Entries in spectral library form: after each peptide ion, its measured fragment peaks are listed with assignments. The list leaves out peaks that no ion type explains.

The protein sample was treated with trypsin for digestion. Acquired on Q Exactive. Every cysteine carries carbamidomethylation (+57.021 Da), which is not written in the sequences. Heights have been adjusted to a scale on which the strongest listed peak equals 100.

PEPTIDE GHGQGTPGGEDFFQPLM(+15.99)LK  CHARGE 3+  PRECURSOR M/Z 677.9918
[
195.0873=24.61 b_2
211.1439=7.10 int(PL)
212.1022=5.97 int(PGG)
252.1095=9.16 b_3
260.1960=12.78 y_2
276.1345=7.51 int(FQ)
295.1408=7.99 int(FF)
341.1448=9.90 int(PGGE)
358.1786=30.64 int(PLM(+15.99))
407.2319=23.72 y_3
456.1726=40.75 int(PGGED)
520.2249=29.66 b_6-H2O
538.2350=45.92 b_6
553.3723=49.41 y_5-CH4SO
617.3674=100.00 y_5
728.4029=22.99 y_6-NH3
828.4958=8.42 y_7-CH4SO
878.3692=8.70 b_10
892.4910=13.78 y_7
993.3989=24.52 b_11
]
Match confidence: high, 99%